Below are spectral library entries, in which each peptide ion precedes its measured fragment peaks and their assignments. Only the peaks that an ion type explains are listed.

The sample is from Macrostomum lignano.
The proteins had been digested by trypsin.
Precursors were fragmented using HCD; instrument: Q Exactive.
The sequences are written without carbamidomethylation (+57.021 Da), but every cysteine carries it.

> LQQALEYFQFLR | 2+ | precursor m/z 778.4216
101.0715 20 Q immonium
102.0557 18 E immonium
120.0813 83 F immonium
136.0760 77 Y immonium
175.1193 100 y1
242.1497 74 b2
288.2039 20 y2
710.3989 18 y5
873.4603 18 y6
1002.5057 41 y7
1115.5862 20 y8
1314.6880 37 y10
Chance of being right: 99%

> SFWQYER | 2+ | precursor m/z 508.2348
101.0712 4 Q immonium
102.0552 3 E immonium
112.0871 2 R-NH3 immonium
120.0808 39 F immonium
136.0756 5 Y immonium
158.0922 4 y1-NH3
159.0915 66 W immonium
175.1188 29 y1
207.1125 100 a2
235.1073 8 b2
287.1346 3 y2-NH3
293.1125 2 int YE
304.1610 5 y2
315.1446 7 int WQ
382.6714 2 y5-NH3^2
450.1977 4 y3-NH3
467.2242 22 y3
577.2717 6 y4-H2O
578.2554 15 y4-NH3
595.2826 29 y4
764.3358 2 y5-NH3
781.3614 58 y5
Chance of being right: 99%

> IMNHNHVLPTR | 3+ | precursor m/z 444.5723
104.0535 17 M immonium
110.0718 55 H immonium
112.0876 4 R-NH3 immonium
158.0928 11 y1-NH3
175.1192 60 y1
217.1373 51 a2
224.1145 9 int NH-CO
245.1320 8 b2
252.1093 46 int NH
276.1672 7 y2
351.1770 7 int NHV
356.1930 19 y3-NH3
366.1521 8 int NHN
373.2196 100 y3
374.1716 17 b6^2
383.1494 14 int MNH
418.7406 8 y7^2
469.2776 7 y4-NH3
486.3040 86 y4
487.2706 25 y8^2
497.1927 9 int MNHN
503.2094 6 int NHNH
535.7789 17 y9-NH3^2
544.2927 16 y9^2
585.3727 46 y5
601.2990 16 y10-NH3^2
609.8151 14 y10^2
610.2759 7 b5
719.3415 7 a6
722.4315 41 y6
747.3370 22 b6
836.4772 38 y7
Chance of being right: 99%

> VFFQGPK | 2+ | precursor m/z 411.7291
101.0713 6 Q immonium
120.0809 100 F immonium
129.1023 24 y1-H2O
130.0864 7 y1-NH3
147.1127 8 y1
219.1490 19 a2
226.1543 4 y2-H2O
244.1655 8 y2
301.1866 20 y3
429.2477 3 y4
576.3134 20 y5
723.3818 16 y6
Chance of being right: 99%

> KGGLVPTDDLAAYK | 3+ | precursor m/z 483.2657
129.1025 87 y1-H2O
130.0866 24 y1-NH3
136.0759 49 Y immonium
147.1128 39 y1
169.0970 5 b2-NH3
171.1130 19 int GL
197.1284 5 int VP
207.1131 6 int AY-CO
226.1192 9 b3-NH3
228.1346 21 int GGL
235.1078 31 int AY
270.1814 7 int GLV
310.1764 39 y2
314.1337 6 int PTD
327.2026 15 b7^2
328.2340 14 a4
339.2028 14 b4-NH3
356.2299 44 b4
381.2140 20 y3
415.1835 6 int DDLA
427.3028 53 a5
429.1622 16 int PTDD
452.2509 33 y4
455.2983 100 b5
497.2473 8 y9^2
565.3357 18 y5
680.3595 10 y6
795.3934 30 y7
865.4385 5 b9-H2O
883.4477 7 b9
896.4370 24 y8
975.4728 9 y9-H2O
Chance of being right: 99%

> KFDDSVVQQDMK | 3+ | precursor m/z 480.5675
101.0715 42 Q immonium
104.0535 23 M immonium
120.0813 62 F immonium
129.1025 100 y1-H2O
130.0865 40 y1-NH3
147.1130 77 y1
278.1537 81 y2
372.1521 15 int QQD
391.1980 34 b3
393.1800 32 y3
503.2285 18 y4-H2O
504.2123 22 y4-NH3
506.2251 29 b4
521.2394 37 y4
575.2462 29 b5-H2O
593.2573 49 b5
631.2867 35 y5-H2O
632.2714 58 y5-NH3
649.2972 39 y5
664.3296 24 a6
674.3167 23 b6-H2O
692.3262 57 b6
748.3674 45 y6
Chance of being right: 99%